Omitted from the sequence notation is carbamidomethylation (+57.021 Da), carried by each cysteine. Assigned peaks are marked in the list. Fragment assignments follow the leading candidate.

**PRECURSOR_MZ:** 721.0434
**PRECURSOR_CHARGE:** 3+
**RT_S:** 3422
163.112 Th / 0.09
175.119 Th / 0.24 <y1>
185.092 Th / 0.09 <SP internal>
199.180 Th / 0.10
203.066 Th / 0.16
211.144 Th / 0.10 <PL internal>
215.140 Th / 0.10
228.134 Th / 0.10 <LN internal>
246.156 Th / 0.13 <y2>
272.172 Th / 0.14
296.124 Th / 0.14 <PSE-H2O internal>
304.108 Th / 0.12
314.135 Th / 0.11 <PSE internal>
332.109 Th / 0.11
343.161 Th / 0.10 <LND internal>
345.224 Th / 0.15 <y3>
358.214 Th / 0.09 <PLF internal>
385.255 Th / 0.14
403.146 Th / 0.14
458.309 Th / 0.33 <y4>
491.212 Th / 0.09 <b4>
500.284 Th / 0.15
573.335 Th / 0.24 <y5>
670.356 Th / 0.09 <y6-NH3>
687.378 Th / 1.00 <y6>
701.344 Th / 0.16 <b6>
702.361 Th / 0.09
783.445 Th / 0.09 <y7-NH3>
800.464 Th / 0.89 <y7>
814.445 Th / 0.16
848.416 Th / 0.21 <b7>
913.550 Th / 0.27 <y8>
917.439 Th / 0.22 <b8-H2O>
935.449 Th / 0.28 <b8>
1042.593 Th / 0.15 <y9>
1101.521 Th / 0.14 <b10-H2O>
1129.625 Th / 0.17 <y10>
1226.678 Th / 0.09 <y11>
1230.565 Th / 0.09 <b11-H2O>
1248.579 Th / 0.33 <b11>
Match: YPTEPLFSPSEILNDLVAR
Reliability: 0.98
Modifications: none | Precursor mass error: -0.9 ppm | Source protein: Hydroxyacyl-coenzyme A dehydrogenase, mitochondrial (pdam_00009464, A0A3M6TGA8) | Position in protein: 297-315 | Measured neutral mass: 2160.108 Da

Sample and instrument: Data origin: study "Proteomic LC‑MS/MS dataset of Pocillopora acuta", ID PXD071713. Material from Pocillopora acuta was analysed. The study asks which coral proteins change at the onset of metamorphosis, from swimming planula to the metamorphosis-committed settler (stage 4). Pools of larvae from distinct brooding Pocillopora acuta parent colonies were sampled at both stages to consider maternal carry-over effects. Conditions of this sample: material: whole larvae (pool of 10); time: stage 4 settler. Peptides were generated by digestion with trypsin. Acquisition details: instrument Q Exactive HF, fragmentation HCD.